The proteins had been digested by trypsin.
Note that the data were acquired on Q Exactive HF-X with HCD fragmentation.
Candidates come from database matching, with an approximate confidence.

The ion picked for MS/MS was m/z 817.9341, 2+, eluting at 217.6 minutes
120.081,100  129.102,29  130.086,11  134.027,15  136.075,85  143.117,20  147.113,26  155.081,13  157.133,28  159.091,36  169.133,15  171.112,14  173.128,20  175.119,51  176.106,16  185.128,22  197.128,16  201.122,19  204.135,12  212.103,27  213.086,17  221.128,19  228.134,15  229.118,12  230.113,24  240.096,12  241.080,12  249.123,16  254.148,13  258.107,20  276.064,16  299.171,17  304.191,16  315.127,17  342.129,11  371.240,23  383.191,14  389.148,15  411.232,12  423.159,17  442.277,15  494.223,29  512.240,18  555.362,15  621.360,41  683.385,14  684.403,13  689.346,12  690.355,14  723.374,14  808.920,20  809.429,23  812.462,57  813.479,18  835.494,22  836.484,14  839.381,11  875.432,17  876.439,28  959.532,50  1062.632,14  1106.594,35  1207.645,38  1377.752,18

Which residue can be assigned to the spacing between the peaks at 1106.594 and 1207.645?
They sit 101.051 apart, and that matches threonine (T) (residue mass 101.048).

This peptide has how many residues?
Peptide length = 15 residues.

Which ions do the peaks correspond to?
175.119: y1
371.240: y3
442.277: y4
555.362: y5
684.403: y6
812.462: y8
959.532: y9
1106.594: y10
1207.645: y11
1377.752: y13
258.107: b2
315.127: b3
240.096: b2-H2O
241.080: b2-NH3
512.240: b5-NH3
230.113: a2
808.920: prec-H2O(2+)
120.081: imm(F)
809.429: prec-H2O(2+) isotope

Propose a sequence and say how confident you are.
{"QEGLTFFGAELAPVR": 0.99}

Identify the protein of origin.
PBX homeobox interacting protein 1 (PBXIP1, A0A8I3W8C8, Callithrix jacchus), residues 591 to 605.

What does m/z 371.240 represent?
It is y3 at m/z 371.240: the last 3 residues (PVR), charge 1+.

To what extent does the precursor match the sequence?
Using the theoretical m/z of 817.9305, one obtains an error of +4.4 ppm.

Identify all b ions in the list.
b2 and b3.